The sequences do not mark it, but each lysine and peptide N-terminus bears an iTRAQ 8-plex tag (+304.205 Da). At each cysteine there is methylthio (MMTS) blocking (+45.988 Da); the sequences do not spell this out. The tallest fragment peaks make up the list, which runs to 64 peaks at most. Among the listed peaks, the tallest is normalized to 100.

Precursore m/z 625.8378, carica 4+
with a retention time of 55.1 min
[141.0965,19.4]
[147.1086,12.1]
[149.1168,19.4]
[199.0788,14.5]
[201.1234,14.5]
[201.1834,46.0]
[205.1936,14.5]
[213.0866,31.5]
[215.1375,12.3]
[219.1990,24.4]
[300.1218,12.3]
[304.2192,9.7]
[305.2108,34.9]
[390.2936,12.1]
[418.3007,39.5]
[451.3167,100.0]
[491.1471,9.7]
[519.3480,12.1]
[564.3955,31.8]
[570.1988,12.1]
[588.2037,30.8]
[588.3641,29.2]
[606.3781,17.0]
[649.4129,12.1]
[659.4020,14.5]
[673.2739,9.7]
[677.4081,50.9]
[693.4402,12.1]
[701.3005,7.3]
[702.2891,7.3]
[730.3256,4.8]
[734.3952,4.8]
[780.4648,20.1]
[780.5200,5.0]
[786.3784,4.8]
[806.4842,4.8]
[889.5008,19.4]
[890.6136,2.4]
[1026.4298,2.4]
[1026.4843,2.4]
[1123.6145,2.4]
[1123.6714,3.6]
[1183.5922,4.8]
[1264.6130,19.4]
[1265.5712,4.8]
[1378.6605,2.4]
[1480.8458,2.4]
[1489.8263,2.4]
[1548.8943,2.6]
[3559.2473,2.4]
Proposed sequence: ITSAPDMEDILTESEIK
Probability correct: 0.99
Mods: only the fixed ones | Calculated monoisotopic mass: 2499.3239 Da | Error: -0.7 ppm | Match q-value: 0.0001 | Residues the ladder does not order: P5-D6, M7-D9, L11-E13
Interpreted peaks:
[141.0965,19.4] "unknown"
[147.1086,12.1] "unknown"
[149.1168,19.4] "unknown"
[199.0788,14.5] "unknown"
[201.1234,14.5] "unknown"
[201.1834,46.0] "unknown"
[205.1936,14.5] "unknown"
[213.0866,31.5] "int(PD)"
[215.1375,12.3] "int(LT)"
[219.1990,24.4] "unknown"
[300.1218,12.3] "unknown"
[304.2192,9.7] "unknown"
[305.2108,34.9] "intact tag"
[390.2936,12.1] "unknown"
[418.3007,39.5] "b1"
[451.3167,100.0] "y1"
[491.1471,9.7] "int(DMED)"
[519.3480,12.1] "b2"
[564.3955,31.8] "y2"
[570.1988,12.1] "unknown"
[588.2037,30.8] "unknown"
[588.3641,29.2] "b3-H2O"
[606.3781,17.0] "b3"
[649.4129,12.1] "unknown"
[659.4020,14.5] "b4-H2O"
[673.2739,9.7] "unknown"
[677.4081,50.9] "b4"
[693.4402,12.1] "y3"
[701.3005,7.3] "unknown"
[702.2891,7.3] "unknown"
[730.3256,4.8] "unknown"
[734.3952,4.8] "unknown"
[780.4648,20.1] "y4"
[780.5200,5.0] "unknown"
[786.3784,4.8] "unknown"
[806.4842,4.8] "unknown"
[889.5008,19.4] "b6"
[890.6136,2.4] "unknown"
[1026.4298,2.4] "unknown"
[1026.4843,2.4] "unknown"
[1123.6145,2.4] "unknown"
[1123.6714,3.6] "y7"
[1183.5922,4.8] "unknown"
[1264.6130,19.4] "b9"
[1265.5712,4.8] "unknown"
[1378.6605,2.4] "unknown"
[1480.8458,2.4] "unknown"
[1489.8263,2.4] "unknown"
[1548.8943,2.6] "unknown"
[3559.2473,2.4] "unknown"

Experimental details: Sample origin: Homo sapiens. Sample conditions: strain: Calu-3; material: cells. Digested with trypsin. Note that the instrument was TripleTOF 5600.